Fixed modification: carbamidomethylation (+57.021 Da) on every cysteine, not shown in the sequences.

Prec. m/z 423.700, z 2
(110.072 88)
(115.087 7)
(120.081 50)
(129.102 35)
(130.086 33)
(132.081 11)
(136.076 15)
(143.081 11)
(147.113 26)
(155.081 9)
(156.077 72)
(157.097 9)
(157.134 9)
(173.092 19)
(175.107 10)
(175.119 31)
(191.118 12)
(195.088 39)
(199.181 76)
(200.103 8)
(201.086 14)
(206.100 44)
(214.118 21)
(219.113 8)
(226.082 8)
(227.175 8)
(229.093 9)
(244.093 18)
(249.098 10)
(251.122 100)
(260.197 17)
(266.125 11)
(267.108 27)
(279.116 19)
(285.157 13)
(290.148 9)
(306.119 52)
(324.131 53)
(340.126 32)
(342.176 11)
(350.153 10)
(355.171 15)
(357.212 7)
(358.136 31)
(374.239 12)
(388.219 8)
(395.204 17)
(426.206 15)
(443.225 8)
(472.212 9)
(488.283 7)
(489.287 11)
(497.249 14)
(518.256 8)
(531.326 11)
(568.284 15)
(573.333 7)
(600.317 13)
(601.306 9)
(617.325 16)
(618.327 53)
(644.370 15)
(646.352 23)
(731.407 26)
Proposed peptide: MFAAAAQH (confidence 0.98)
PTMs: none | Calculated monoisotopic mass: 845.3854 Da | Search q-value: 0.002 | Precursor neutral mass: 845.385 Da | Specificity: one end was not made by the enzyme | Residues the ladder does not order: M1-F2, A6-Q7
Assignments:
y1 156.077
y3 355.171
y4 426.206
y5 497.249
y6 568.284
b2 279.116
b3 350.153
y2-H2O 266.125
y2-NH3 267.108
a2 251.122
int. AAA 214.118
int. AAAA 285.157
int. FAA 290.148
int. AAAQ 342.176
immonium H 110.072
immonium F 120.081

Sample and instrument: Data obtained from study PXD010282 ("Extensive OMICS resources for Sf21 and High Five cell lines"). Species listed for the study: Spodoptera frugiperda and Trichoplusia ni. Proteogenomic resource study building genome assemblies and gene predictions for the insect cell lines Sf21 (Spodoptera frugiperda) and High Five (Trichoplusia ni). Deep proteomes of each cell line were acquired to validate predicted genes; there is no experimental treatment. Experimental condition: strain: Sf21; material: cells; extract: tryptic peptides, high pH reversed-phase prefractionated; method: MaxQuant Andromeda peak list, HCD FTMS. Enzymatic digestion was performed using trypsin. Fragment peaks have been charge-reduced to 1+ wherever their charge could be determined.